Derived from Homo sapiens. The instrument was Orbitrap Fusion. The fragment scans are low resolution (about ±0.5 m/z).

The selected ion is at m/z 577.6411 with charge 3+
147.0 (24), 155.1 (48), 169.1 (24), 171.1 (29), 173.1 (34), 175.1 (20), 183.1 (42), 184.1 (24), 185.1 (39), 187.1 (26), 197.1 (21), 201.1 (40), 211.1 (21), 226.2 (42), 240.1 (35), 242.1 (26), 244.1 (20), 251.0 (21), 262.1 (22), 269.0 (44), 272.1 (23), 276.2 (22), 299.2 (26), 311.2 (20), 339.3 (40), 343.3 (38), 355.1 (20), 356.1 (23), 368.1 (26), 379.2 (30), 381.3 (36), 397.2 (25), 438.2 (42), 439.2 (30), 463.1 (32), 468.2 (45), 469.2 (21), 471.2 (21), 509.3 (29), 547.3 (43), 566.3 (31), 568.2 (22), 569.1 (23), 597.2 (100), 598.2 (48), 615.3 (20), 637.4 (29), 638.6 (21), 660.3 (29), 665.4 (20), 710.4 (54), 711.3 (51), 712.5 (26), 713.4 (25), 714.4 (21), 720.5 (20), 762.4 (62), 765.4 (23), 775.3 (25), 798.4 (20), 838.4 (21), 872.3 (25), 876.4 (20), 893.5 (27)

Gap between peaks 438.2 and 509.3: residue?
Measured gap 71.1 versus residue mass 71.0: a match to alanine (A).

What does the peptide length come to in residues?
Peptide length = 15 residues.

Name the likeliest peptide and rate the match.
HMQAELQQQQAVLAK(+8.01)
Estimated probability: 99%

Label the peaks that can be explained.
155.1	y1
226.2	y2
339.3	y3
438.2	y4
509.3	y5
637.4	y6
893.5	y8
269.0	b2
397.2	b3
468.2	b4
597.2	b5
299.2	b5^2
710.4	b6
838.4	b7
379.2	b3-H2O
598.2	b5 isotope